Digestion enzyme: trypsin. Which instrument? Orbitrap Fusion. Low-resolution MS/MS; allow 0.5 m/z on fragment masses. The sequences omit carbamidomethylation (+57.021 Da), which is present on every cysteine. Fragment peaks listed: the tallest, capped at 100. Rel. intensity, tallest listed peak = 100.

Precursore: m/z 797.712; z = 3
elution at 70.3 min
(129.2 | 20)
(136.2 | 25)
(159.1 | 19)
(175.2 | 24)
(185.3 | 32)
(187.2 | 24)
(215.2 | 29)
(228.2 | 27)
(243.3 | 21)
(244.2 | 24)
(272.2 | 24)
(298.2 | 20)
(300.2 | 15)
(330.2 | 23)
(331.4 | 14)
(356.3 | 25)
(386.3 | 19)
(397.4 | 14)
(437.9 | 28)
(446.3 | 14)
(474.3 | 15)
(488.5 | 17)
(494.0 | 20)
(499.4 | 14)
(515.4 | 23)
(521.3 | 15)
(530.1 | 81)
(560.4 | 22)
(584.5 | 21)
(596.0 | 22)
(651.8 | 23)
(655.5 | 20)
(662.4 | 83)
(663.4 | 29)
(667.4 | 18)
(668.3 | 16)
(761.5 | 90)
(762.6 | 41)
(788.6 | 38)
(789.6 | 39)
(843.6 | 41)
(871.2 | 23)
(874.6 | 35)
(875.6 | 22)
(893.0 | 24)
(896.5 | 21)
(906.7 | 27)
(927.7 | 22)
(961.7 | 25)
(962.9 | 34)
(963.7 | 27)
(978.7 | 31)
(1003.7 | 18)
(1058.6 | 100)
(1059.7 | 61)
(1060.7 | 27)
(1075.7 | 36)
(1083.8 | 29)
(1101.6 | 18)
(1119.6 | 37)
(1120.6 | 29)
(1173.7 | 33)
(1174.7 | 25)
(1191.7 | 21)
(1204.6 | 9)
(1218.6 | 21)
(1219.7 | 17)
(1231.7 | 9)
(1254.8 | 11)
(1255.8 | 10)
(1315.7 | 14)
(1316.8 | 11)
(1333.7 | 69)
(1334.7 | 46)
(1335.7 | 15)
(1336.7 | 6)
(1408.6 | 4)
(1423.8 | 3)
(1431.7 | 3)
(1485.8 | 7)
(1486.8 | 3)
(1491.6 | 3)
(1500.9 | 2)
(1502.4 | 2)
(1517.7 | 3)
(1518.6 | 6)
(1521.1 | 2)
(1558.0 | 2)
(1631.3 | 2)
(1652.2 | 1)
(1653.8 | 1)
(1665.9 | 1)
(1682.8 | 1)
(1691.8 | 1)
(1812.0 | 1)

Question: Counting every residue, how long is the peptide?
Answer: The peptide has 21 residues.

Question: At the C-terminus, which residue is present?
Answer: Arginine, R.

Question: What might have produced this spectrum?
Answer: EFGDRGENVDVDPSLVFENPR
Match confidence: 99%
Not ruled out: none found

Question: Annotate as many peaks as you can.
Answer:
175.2 y1
272.2 y2
386.3 y3
515.4 y4
761.5 y6
874.6 y7
437.9 y7 2+
961.7 y8
1058.6 y9
530.1 y9 2+
1173.7 y10
1119.6 b10
560.4 b10 2+
1218.6 b11
1333.7 b12
667.4 b12 2+
1517.7 b14
1003.7 b18 2+
1254.8 y11-H2O
1101.6 b10-H2O
1315.7 b12-H2O
662.4 y5 or b6
762.6 y6 M+1
875.6 y7 M+1
1059.7 y9 M+1
1120.6 b10 M+1
1174.7 y10 M+1
1219.7 b11 M+1
1255.8 y11-H2O M+1
1316.8 b12-H2O M+1
1334.7 b12 M+1

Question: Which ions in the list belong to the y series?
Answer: y1, y2, y3, y4, y6, y7, y8, y9 and y10.

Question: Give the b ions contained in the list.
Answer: b10, b11, b12, b14 and b18.

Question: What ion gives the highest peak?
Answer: It is y9 at m/z 1058.6: the last 9 residues (PSLVFENPR), charge 1+.